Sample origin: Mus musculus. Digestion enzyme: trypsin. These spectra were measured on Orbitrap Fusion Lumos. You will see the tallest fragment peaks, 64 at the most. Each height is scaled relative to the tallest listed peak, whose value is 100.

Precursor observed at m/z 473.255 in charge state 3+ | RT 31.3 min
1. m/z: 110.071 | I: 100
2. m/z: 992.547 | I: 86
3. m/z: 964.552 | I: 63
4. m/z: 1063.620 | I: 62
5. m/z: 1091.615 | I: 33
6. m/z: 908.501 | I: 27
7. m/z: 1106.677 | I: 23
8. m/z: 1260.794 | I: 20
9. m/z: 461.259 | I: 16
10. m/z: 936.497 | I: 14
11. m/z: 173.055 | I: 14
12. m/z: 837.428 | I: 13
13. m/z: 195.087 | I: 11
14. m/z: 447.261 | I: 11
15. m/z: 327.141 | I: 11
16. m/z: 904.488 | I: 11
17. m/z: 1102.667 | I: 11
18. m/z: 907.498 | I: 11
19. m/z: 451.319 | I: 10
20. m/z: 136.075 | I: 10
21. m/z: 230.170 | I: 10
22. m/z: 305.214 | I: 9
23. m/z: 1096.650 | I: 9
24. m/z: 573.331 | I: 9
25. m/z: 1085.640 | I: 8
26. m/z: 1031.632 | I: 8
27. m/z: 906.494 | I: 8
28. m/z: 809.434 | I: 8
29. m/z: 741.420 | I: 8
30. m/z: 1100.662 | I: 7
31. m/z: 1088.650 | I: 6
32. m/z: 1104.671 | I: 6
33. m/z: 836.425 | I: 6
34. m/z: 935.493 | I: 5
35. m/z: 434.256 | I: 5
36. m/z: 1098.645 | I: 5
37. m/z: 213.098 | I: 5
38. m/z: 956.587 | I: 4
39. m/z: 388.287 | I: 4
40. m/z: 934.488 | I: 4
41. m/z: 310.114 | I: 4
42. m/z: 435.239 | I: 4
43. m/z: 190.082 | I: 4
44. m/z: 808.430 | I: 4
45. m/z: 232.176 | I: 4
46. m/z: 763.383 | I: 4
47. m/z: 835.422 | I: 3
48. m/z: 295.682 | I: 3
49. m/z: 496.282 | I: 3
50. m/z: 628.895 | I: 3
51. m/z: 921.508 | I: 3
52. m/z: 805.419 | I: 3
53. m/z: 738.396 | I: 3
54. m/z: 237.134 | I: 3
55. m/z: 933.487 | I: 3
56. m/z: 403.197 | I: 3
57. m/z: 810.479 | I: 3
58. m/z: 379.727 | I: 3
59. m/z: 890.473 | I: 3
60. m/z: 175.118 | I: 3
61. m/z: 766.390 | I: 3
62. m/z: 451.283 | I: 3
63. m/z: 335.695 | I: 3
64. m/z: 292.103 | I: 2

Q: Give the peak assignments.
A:
immonium H	110.071
b(6)	992.547
a(6)	964.552
a(7)	1063.620
b(7)	1091.615
b(5)^2	461.259
y(2)-17	173.055
internal-HG	195.087
y(3)	327.141
b(5)-17	904.488
immonium Y	136.075
cleaved tag	305.214
b(2)-17	573.331
b(4)-17	741.420
b(1)	434.256
y(3)-17	310.114
y(2)	190.082
b(2)^2	295.682
b(5)	921.508
internal-VH	237.134
internal-PAYA	403.197
b(4)^2	379.727
b(3)-17^2	335.695

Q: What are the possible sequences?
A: [+304.2071]-ERPAYAVHGN [confident, 99%]

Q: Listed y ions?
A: y2 and y3.